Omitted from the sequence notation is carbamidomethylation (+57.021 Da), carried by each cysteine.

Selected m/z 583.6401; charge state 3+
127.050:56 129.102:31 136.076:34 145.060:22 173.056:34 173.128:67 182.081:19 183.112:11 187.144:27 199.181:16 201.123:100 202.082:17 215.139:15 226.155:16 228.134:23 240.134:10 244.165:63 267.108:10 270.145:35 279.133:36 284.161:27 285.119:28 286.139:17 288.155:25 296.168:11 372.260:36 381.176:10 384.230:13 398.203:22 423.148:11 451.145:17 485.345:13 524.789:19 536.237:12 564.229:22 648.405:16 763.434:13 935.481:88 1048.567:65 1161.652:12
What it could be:
- GDLNSTIIGDDYIKPK (prob. 99%)
Modifications: none
Molecular formula: C77H125N19O27
Theoretical neutral mass: 1747.8992 Da
Explained intensity: 44%
Backbone bonds with an ion: 10 of 15
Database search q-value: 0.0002
Observed mass: 1747.898 Da
Cleavage: one end was not made by the enzyme
Explained peaks:
935.481,y8
1048.567,y9
244.165,y2
372.260,y3
173.056,b2
136.076,imm Y
129.102,y1-H2O
145.060,a2
524.789,y9 2+
451.145,GDDY internal
286.139,b3
226.155,y2-H2O
648.405,y5
763.434,y6
485.345,y4
1161.652,y10

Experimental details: Protease used: trypsin. Spectra from Q Exactive HF, fragmentation method HCD.